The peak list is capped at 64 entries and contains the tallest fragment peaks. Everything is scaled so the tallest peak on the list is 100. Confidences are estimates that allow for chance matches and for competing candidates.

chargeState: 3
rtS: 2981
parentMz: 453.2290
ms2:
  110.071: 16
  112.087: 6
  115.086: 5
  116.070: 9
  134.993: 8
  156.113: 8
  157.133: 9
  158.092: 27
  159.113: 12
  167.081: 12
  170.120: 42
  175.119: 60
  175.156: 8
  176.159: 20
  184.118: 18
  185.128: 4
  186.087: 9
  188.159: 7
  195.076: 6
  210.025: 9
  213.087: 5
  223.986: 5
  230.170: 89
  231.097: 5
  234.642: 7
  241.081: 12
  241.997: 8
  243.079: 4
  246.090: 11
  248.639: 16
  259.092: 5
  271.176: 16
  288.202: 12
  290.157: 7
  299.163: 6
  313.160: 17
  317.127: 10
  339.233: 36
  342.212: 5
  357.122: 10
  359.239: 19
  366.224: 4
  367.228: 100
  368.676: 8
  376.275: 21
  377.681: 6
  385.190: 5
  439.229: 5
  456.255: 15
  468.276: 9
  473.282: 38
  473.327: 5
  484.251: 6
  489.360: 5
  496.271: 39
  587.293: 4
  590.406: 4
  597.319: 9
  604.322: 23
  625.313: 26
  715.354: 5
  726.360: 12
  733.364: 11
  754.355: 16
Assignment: (+229.16)-HEEEMNALR 0.99
Calculated monoisotopic mass: 1356.6659 Da
Error: -0.5 ppm
Share of listed intensity explained: 74%
Cleavages seen: 8 of 8
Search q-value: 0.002
Assigned peaks:
mz,ion
110.071,imm. H
112.087,imm. R-NH3
157.133,int AL-CO
158.092,y1-NH3
175.119,y1
184.118,b1++
185.128,int AL
186.087,int NA
230.170,whole tag
231.097,int EE-CO
241.081,int EE-H2O
246.090,int MN
248.639,b2++
259.092,int EE
271.176,y2-NH3
288.202,y2
313.160,b3++
317.127,int MNA
339.233,a1
342.212,y3-NH3
359.239,y3
367.228,b1
368.676,b4-H2O++
377.681,b4++
456.255,y4-NH3
468.276,a2
473.282,y4
496.271,b2
587.293,y5-NH3
597.319,a3
604.322,y5
625.313,b3
715.354,y6-H2O
726.360,a4
733.364,y6
754.355,b4

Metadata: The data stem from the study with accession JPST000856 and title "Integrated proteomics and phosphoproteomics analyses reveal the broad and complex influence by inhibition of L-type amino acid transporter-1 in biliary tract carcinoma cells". The specimen is from Homo sapiens. Digestion of the proteins employed trypsin. The measurements were made on Q Exactive.